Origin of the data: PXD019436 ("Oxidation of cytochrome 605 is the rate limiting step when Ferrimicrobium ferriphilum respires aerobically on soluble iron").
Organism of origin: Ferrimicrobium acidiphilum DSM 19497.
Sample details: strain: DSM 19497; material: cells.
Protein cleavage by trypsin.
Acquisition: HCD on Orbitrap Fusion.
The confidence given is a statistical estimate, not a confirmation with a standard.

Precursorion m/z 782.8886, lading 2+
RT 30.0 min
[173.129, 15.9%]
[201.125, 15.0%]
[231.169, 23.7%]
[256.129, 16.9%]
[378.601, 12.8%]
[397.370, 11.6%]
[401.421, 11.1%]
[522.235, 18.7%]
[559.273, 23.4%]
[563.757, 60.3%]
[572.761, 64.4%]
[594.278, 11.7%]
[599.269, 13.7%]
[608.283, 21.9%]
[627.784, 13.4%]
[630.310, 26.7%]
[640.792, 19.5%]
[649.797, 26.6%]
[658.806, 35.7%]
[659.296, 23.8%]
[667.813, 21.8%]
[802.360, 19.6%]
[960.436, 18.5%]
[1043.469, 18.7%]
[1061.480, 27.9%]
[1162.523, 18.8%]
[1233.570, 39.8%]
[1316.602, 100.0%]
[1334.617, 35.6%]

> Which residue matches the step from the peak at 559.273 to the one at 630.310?
That is a gap of 71.037, so it matches alanine (A) (residue mass 71.037).

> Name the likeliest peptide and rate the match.
KTDDVAGDGTTTATVL
Confidence: 99%

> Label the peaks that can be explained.
173.129  int TV-28
201.125  int TV
231.169  y2
522.235  b11-18^2
559.273  b5
572.761  b12-18^2
608.283  b13-18^2
630.310  b6
658.806  b14-18^2
659.296  b14-17^2
667.813  b14^2
802.360  b8
960.436  b10
1043.469  b11-18
1061.480  b11
1162.523  b12
1233.570  b13
1316.602  b14-18
1334.617  b14

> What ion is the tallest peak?
Identity of m/z 1316.602: b14-18 - the first 14 residues (KTDDVAGDGTTTAT), charge 1+ after loss of water.